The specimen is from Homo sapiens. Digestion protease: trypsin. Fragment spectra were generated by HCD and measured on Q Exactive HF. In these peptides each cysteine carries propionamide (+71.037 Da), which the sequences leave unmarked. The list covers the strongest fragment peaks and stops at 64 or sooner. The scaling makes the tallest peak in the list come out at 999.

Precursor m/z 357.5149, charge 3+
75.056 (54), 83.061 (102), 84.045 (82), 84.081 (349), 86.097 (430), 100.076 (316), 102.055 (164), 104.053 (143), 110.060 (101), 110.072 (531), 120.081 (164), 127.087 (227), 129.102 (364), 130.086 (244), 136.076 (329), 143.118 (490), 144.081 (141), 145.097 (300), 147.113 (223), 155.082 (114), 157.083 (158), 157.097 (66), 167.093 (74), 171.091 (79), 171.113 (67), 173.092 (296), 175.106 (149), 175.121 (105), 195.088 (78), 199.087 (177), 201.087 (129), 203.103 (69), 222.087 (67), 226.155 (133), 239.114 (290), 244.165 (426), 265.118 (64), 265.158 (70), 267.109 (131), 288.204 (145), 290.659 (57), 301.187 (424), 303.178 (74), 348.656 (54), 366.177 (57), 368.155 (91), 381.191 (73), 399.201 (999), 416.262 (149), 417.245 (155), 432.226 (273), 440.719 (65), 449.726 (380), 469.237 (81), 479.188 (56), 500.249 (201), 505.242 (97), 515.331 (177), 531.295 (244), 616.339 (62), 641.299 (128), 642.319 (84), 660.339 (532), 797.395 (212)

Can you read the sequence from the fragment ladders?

The precursor has m/z 357.5149 and charge 3+, which gives a neutral mass of 1069.523 Da.

Take water plus a proton (19.018) as the start and read the y series from the C-terminus:
y1 147.113: +128.095 = K
y2 244.165: +97.052 = P
y3 301.187: +57.022 = G
y4 432.226: +131.039 = M
y5 531.295: +99.069 = V
y6 660.339: +129.044 = E
y7 797.395: +137.056 = H
Last y ion to whole peptide (MH+): 273.14 = a gap of unknown composition

Together the steps give (273.14 Da)HEVMGPK, with each open stretch written as its mass.

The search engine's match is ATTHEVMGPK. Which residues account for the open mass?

Gap 273.14 -> ATT (273.132)
Total: 1069.523 Da calculated, 1069.523 Da from the precursor.

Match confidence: near certain
Fragment annotation:
* 147.11 = y1
* 244.17 = y2
* 301.19 = y3
* 432.23 = y4
* 531.30 = y5
* 660.34 = y6
* 797.40 = y7
* 399.20 = y7++
* 449.73 = y8++
* 500.25 = y9++
* 173.09 = b2
* 129.10 = y1-H2O
* 130.09 = y1-NH3
* 226.16 = y2-H2O
* 440.72 = y8-H2O++
* 155.08 = b2-H2O
* 145.10 = a2
* 175.11 = internal-TT-CO
* 203.10 = internal-TT
* 239.11 = internal-TH
* 267.11 = internal-HE
* 366.18 = internal-HEV
* 368.16 = internal-THE
* 84.05 = imm(E-H2O)
* 84.08 = imm(K-NH3)
* 102.06 = imm(E)
* 104.05 = imm(M)
* 110.07 = imm(H)